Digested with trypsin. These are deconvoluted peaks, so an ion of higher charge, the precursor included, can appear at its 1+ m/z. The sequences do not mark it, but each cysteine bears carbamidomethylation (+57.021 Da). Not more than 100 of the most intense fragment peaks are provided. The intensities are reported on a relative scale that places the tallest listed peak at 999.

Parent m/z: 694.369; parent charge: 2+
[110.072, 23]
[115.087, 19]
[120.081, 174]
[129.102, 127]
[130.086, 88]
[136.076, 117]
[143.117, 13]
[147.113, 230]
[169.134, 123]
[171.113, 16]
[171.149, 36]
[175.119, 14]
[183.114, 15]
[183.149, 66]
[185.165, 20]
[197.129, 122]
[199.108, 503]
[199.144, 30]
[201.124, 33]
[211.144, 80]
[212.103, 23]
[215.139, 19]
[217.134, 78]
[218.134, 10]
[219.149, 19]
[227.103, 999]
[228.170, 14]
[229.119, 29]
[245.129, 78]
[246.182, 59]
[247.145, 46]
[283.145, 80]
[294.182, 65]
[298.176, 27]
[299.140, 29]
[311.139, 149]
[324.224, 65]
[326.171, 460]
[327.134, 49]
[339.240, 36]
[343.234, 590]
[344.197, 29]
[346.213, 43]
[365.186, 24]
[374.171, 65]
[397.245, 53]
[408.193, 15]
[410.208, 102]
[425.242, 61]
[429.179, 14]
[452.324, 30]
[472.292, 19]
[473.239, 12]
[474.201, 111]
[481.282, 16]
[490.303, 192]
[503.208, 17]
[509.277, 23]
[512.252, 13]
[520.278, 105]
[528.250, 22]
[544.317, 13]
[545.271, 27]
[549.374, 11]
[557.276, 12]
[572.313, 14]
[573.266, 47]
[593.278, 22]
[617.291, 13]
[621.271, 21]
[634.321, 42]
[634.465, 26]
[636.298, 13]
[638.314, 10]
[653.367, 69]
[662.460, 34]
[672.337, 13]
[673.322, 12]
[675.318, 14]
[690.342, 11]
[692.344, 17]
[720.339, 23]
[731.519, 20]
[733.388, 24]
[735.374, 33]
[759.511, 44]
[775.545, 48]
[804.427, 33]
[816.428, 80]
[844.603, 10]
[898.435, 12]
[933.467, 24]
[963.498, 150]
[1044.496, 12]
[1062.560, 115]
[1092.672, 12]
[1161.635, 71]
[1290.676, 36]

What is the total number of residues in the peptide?
The peptide has 11 residues.

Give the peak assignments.
immonium F = 120.081, y1-H2O = 129.102, y1-NH3 = 130.086, immonium Y = 136.076, y1 = 147.113, int. PV-CO = 169.134, int. VV-CO = 171.149, int. PV = 197.129, a2 = 199.108, int. VV = 199.144, int. EV-CO = 201.124, int. FP-CO = 217.134, int. FP-CO M+1 = 218.134, int. VF-CO = 219.149, b2 = 227.103, y2-H2O = 228.170, int. EV = 229.119, int. FP = 245.129, y2 = 246.182, int. VF = 247.145, int. FY-CO = 283.145, a3 = 298.176, int. YY-CO = 299.140, int. FY = 311.139, b3 = 326.171, int. YY = 327.134, y3 = 343.234, int. FPV = 344.197, int. VVF = 346.213, a4 = 397.245, int. YFP = 408.193, int. VFY = 410.208, b4 = 425.242, y4-H2O = 472.292, int. FYY = 474.201, y4 = 490.303, int. VVFY = 509.277, a5 = 544.317, b5 = 572.313, int. FYYF = 621.271, y5 = 653.367, b6 = 735.374, y6 = 816.428, b7 = 898.435, y7 = 963.498, y8 = 1062.560, y9 = 1161.635, y10 = 1290.676

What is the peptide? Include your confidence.
PEVVFYYFPVK
Probability correct: 0.99